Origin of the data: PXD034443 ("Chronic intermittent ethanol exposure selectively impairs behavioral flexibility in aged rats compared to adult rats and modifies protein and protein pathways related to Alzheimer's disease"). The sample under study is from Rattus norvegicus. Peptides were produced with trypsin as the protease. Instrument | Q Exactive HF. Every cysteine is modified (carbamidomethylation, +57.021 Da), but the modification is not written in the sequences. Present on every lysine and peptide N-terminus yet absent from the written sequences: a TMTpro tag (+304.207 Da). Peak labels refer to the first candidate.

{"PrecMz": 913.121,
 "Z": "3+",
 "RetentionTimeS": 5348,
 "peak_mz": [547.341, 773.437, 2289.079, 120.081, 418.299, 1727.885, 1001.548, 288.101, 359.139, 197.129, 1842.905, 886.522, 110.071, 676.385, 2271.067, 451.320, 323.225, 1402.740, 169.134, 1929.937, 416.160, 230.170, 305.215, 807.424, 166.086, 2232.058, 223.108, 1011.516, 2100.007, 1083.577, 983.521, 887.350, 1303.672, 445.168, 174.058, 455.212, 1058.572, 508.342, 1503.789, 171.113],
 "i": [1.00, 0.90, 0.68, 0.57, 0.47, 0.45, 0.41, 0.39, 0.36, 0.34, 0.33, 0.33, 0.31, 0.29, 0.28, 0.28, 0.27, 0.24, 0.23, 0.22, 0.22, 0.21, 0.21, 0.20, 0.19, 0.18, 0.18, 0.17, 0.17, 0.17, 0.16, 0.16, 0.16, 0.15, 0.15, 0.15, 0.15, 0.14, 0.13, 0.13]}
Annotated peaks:
110.071 Imm-H
120.081 Imm-F
166.086 y_1
171.113 internal AV
223.108 y_2
305.215 whole tag
418.299 b_1
455.212 internal PELD
547.341 b_2
773.437 b_4
886.522 b_5
1001.548 b_6
1058.572 b_7
1303.672 b_10
1402.740 b_11
1503.789 b_12
1727.885 b_14
1842.905 b_15
1929.937 b_16
2100.007 b_18-18
2232.058 b_19
2271.067 b_20-18
2289.079 b_20
Peptide call: IEPELDGSSAVTSHDSSTNGLIGF, confident
PTMs: only the fixed ones; Explained intensity: 67%; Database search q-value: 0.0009; Source protein: Glucose-6-phosphate isomerase (Gpi, Q6P6V0); Position in protein: 525-548; Protein's organism: Rattus norvegicus; Peptide ends: one end was not made by the enzyme; Residues the ladder does not order: P3-E4, S8-A10, S13-H14, S17-N19